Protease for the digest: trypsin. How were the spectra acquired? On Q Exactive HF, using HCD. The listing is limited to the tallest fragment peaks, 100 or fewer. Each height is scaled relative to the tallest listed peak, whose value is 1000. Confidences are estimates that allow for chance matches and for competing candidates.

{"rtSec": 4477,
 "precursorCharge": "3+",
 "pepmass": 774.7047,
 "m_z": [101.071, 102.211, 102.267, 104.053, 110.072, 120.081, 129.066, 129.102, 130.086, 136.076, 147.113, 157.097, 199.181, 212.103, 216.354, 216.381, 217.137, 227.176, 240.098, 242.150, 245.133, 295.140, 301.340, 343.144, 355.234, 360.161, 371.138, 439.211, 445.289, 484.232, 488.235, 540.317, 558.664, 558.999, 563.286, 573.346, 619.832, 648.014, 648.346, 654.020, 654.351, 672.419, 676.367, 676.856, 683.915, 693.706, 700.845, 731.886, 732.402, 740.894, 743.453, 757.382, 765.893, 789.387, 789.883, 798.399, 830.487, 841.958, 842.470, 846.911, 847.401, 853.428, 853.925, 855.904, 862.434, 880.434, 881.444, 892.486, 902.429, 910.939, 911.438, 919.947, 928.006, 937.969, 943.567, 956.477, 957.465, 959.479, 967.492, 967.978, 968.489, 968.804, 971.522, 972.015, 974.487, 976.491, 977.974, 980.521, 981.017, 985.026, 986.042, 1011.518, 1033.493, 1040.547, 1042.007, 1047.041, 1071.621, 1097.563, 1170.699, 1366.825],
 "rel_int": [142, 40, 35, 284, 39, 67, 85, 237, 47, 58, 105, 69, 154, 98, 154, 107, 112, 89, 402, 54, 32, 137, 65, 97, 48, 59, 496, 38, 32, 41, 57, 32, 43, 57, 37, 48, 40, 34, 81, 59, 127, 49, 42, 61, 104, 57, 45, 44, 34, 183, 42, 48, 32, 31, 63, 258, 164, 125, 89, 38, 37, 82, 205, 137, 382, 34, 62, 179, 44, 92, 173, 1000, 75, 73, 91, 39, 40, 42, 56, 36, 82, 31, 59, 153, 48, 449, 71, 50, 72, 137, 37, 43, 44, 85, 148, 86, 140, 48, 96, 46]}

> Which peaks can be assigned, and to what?
- 147.11: y1 +K
- 967.49: y7
- 563.29: y9 2+ +AS
- 619.83: y10 2+ +L
- 676.37: y11 2+ +L
- 740.89: y12 2+ +E
- 798.40: y13 2+ +D
- 862.43: y14 2+ +Q
- 919.95: y15 2+ +D
- 976.49: y16 2+ +L
- 1042.01: y17 2+ +M
- 240.10: b2 +(pyro)-QQ
- 371.14: b3 +M
- 129.10: y1-H2O
- 130.09: y1-NH3
- 731.89: y12-H2O 2+
- 789.39: y13-H2O 2+
- 789.88: y13-NH3 2+
- 853.43: y14-H2O 2+
- 853.93: y14-NH3 2+
- 910.94: y15-H2O 2+
- 911.44: y15-NH3 2+
- 967.98: y16-NH3 2+
- 1033.49: y17-NH3 2+
- 212.10: a2
- 343.14: a3
- 199.18: int. LL-CO
- 217.14: int. ML-CO
- 227.18: int. LL
- 245.13: int. ML
- 360.16: int. MLD
- 101.07: Imm-Q
- 104.05: Imm-M
- 136.08: Imm-Y

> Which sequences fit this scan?
1. (pyro)-QQMLDQDELLASTRRDYEK (near certain)

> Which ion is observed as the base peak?
Assignment for m/z 919.947: y15 2+, i.e. the last 15 residues (DQDELLASTRRDYEK), charge 2+.

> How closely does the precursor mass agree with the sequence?
Calculated m/z 774.7059 implies an error of -1.5 ppm.

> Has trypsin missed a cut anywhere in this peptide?
Total missed: 2 (after R14 and R15).